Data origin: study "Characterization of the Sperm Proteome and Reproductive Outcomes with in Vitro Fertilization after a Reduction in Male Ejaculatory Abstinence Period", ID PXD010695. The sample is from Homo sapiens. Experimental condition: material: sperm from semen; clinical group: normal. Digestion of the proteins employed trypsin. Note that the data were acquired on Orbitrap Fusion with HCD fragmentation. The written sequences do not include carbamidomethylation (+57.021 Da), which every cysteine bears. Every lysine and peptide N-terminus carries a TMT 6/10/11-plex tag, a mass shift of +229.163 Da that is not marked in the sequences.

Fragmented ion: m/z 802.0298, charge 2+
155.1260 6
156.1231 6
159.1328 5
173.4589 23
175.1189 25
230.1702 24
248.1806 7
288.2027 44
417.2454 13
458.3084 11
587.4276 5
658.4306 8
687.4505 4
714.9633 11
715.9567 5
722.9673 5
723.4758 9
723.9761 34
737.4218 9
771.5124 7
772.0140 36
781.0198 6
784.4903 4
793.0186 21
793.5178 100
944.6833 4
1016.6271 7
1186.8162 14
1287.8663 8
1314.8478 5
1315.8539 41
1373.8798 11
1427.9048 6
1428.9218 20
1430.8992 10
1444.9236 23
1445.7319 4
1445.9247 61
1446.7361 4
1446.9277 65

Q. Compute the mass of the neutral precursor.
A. 1602.045 Da [(m/z − 1.00728) × 2].

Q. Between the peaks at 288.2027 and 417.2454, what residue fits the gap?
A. For a gap of 129.0427, the match is glutamate (E), with residue mass 129.0426.

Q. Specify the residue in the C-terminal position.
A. R = arginine.

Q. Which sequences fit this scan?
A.
#1 KKLEELR - probable, 95%

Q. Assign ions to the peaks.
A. y_1 = 175.12, y_2 = 288.20, y_3 = 417.25, y_6 = 1016.63, b_1 = 587.43, b_2 = 944.68, b_4 = 1186.82, b_5 = 1315.85, b_5^2 = 658.43, a_5 = 1287.87, parent-18^2 = 793.02, parent-17^2 = 793.52, whole tag = 230.17

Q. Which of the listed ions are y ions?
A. y1, y2, y3 and y6.